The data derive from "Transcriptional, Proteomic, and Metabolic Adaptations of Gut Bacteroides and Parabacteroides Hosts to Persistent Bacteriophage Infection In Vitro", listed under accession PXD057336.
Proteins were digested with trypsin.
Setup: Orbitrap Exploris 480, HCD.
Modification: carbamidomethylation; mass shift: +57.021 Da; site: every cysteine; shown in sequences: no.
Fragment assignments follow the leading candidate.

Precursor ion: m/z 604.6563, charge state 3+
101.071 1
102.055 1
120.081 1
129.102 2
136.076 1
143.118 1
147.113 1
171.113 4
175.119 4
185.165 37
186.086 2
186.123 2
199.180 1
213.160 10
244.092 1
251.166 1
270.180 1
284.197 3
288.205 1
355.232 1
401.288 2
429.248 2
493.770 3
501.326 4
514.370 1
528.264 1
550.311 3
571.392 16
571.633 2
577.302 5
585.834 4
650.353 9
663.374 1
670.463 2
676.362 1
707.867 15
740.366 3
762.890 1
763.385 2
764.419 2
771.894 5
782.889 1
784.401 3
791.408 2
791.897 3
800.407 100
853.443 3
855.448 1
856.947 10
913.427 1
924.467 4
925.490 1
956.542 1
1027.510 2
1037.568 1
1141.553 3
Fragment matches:
175.119  y1
501.326  y4
251.166  y4(2+)
429.248  y8(2+)
493.770  y9(2+)
550.311  y10(2+)
585.834  y11(2+)
650.353  y12(2+)
707.867  y13(2+)
771.894  y14(2+)
800.407  y15(2+)
856.947  y16(2+)
571.633  y16(3+)
213.160  b2
270.180  b3
762.890  y14-H2O(2+)
763.385  y14-NH3(2+)
791.408  y15-H2O(2+)
791.897  y15-NH3(2+)
185.165  a2
143.118  int IG-CO
171.113  int IG
186.086  int GQ
244.092  int QD
101.071  imm. Q
102.055  imm. E
Peptide call: VIGQDEAIEAVADAVRR (confidence 0.99)
Formula: C76H130N24O27
Error: -3.7 ppm
Backbone bonds with an ion: 11 of 16